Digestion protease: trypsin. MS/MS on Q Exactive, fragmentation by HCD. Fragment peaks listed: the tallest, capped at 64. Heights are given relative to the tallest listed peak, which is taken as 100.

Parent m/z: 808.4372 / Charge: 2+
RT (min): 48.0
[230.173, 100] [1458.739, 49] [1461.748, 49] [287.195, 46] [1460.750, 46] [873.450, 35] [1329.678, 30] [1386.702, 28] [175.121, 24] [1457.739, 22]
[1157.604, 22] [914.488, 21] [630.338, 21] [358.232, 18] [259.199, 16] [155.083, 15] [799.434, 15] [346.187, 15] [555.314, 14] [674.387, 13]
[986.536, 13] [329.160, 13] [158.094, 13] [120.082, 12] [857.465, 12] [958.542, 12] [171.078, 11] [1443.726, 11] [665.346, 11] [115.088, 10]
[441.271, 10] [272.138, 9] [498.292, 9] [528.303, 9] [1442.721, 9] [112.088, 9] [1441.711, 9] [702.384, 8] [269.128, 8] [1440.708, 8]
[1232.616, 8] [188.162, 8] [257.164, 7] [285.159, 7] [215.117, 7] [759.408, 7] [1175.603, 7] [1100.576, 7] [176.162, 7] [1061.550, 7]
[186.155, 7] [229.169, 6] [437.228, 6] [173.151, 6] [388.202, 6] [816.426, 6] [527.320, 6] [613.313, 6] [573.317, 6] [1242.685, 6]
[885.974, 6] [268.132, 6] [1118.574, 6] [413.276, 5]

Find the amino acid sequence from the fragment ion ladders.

Precursor (2+) at m/z 808.4372: neutral mass 1614.860 Da.

y series (read from the C-terminus; start 19.018, water plus a proton):
y1 175.121: +156.103 = R
y? 346.187: +171.066 = tentatively G + N, order unknown
y? 573.317: +227.130 = tentatively A + R, or L/I + N, or Q + V, order unknown
y? 630.338: +57.021 = G
y? 857.465: +227.127 = tentatively A + R, or L/I + N, or Q + V, order unknown
y? 914.488: +57.023 = G
y? 1061.550: +147.062 = F
y? 1118.574: +57.024 = G
y? 1175.603: +57.029 = G
y? 1232.616: +57.013 = G
y? 1329.678: +97.062 = P
Remaining mass between the last y ion and MH+: 286.19 = G with the terminal +229.16

Stepping through the b ions from the N-terminus, beginning from a proton (1.007):
b1 287.195: +286.188 = G with the terminal +229.16
b3 441.271: +154.076 = tentatively G + P, order unknown
b4 498.292: +57.021 = G
b5 555.314: +57.022 = G
b6 702.384: +147.070 = F
b7 759.408: +57.024 = G
b8 816.426: +57.018 = G
b9 873.450: +57.024 = G
b10 986.536: +113.086 = L/I
b? 1100.576: +114.040 = possibly N, or G + G
b? 1157.604: +57.028 = G

Between the cleavages of b 1100.576 and y 573.317, by the precursor mass: 57.02 = G
Between the cleavages of b 1157.604 and y 346.187, by the precursor mass: 113.08 = L/I

Result: (+229.16)-GPGGGFGGGLGGGL<171.066>R, incomplete where a mass is shown. Leu and Ile weigh the same, so both are written L.

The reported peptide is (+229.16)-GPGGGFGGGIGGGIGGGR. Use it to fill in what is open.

Gap 171.066 -> GGG (171.064)
Its calculated mass is 1614.843 Da, and the precursor gives 1614.860.

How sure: high
Annotation: 112.088 [immonium R-NH3] | 120.082 [immonium F] | 155.083 [internal-PG] | 158.094 [y1-NH3+] | 175.121 [y1+] | 215.117 [y2-NH3+] | 230.173 [intact tag] | 259.199 [a1+] | 269.128 [internal-PGGG] | 272.138 [y3-NH3+] | 285.159 [internal-GGGI] | 287.195 [b1+] | 329.160 [y4-NH3+] | 346.187 [y4+] | 413.276 [a3+] | 441.271 [b3+] | 498.292 [b4+] | 527.320 [a5+] | 555.314 [b5+] | 573.317 [y7+] | 613.313 [y8-NH3+] | 630.338 [y8+] | 665.346 [y17++] | 674.387 [a6+] | 702.384 [b6+] | 759.408 [b7+] | 799.434 [precursor-H2O++] | 816.426 [b8+] | 857.465 [y11+] | 873.450 [b9+] | 914.488 [y12+] | 958.542 [a10+] | 986.536 [b10+] | 1061.550 [y13+] | 1100.576 [b12+] | 1118.574 [y14+] | 1157.604 [b13+] | 1175.603 [y15+] | 1232.616 [y16+] | 1329.678 [y17+]